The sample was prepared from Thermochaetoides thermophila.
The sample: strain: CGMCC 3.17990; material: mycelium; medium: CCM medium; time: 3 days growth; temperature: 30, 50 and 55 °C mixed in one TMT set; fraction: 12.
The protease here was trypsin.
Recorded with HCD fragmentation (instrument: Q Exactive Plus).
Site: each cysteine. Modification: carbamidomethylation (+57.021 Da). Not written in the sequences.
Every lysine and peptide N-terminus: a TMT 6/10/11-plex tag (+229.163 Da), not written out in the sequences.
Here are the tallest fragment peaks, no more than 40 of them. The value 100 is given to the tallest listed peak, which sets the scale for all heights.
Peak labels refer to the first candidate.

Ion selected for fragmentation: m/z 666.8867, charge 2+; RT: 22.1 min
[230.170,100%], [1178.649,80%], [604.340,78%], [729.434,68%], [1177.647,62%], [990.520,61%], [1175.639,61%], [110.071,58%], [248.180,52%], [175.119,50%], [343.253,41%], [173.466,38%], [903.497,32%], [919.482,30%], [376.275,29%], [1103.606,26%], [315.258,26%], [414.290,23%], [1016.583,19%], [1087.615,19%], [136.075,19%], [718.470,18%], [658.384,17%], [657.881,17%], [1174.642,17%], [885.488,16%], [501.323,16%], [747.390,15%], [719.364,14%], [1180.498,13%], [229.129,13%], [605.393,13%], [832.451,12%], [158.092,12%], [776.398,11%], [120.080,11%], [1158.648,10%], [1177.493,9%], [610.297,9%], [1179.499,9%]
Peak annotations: 175.119 [y1 +R] | 604.340 [y6] | 719.364 [y7 +D] | 832.451 [y8 +I] | 919.482 [y9 +S] | 990.520 [y10 +A] | 343.253 [b1 +L] | 414.290 [b2 +A] | 501.323 [b3 +S] | 729.434 [b5 +ID] | 903.497 [b7 +SS] | 1016.583 [b8 +L] | 1087.615 [b9 +A] | 1158.648 [b10 +A] | 158.092 [y1-17] | 229.129 [y2-17] | 885.488 [b7-18] | 315.258 [a1] | 657.881 [prec-18^2] | 230.170 [intact tag] | 658.384 [prec-18^2 isotope]
Call: LASIDSSLAAR, 0.99
PTMs: only the fixed ones; Theoretical neutral mass: 1331.7612 Da; Share of listed intensity explained: 55%; Bonds covered: 9 of 10; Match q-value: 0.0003; Precursor neutral mass: 1331.759 Da; Order not fixed by the main ion series: none